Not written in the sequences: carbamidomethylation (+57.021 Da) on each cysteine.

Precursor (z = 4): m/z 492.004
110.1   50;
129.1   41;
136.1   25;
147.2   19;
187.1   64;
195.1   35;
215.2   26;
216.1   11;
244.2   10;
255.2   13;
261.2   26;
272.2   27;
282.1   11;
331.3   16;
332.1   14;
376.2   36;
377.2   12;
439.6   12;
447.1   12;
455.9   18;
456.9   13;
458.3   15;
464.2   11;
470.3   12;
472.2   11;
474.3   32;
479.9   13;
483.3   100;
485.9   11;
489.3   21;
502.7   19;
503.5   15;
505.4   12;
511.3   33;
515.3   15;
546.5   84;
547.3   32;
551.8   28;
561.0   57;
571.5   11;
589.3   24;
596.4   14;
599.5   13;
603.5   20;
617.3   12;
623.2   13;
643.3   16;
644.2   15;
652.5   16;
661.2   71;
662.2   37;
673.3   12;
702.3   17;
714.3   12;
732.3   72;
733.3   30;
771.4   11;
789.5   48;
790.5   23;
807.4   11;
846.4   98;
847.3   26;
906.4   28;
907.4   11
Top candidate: DVKDGKYSQVLAN[Deamidated]GLDNK
Match confidence: 95%
Formula: C84H137N23O31
Calculated mass: 1963.9851 Da
Share of listed intensity explained: 47%
Bonds covered: 13 of 17
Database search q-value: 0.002
Order taken from the database: D1-V2, K3-D4, Y7-Q9
Peak labels: y1-H2O at 129.1; imm(Y) at 136.1; y1 at 147.2; a2 at 187.1; b2 at 215.2; y2-NH3 at 244.2; y2 at 261.2; y6^2+ at 331.3; y3 at 376.2; y3 iso1 at 377.2; b4 at 458.3; b13^3+ at 474.3; y4 at 489.3; b9^2+ at 511.3; b5 at 515.3; y5 at 546.5; y5 iso1 at 547.3; b10^2+ at 561.0; b6 at 643.3; y6 at 661.2; y6 iso1 at 662.2; y7 at 732.3; y7 iso1 at 733.3

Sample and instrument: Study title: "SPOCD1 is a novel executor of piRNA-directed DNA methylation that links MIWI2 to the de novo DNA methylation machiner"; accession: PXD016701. The analysed material came from Mus musculus. The sample: material: foetal testis; time: embryonic day 16.5; genotype: wild type; treatment: benzonase; extract: anti-HA immunoprecipitation. Protease for the digest: trypsin. Note that the data were acquired on Orbitrap Fusion Lumos with HCD fragmentation. Low-resolution MS/MS; allow 0.5 m/z on fragment masses.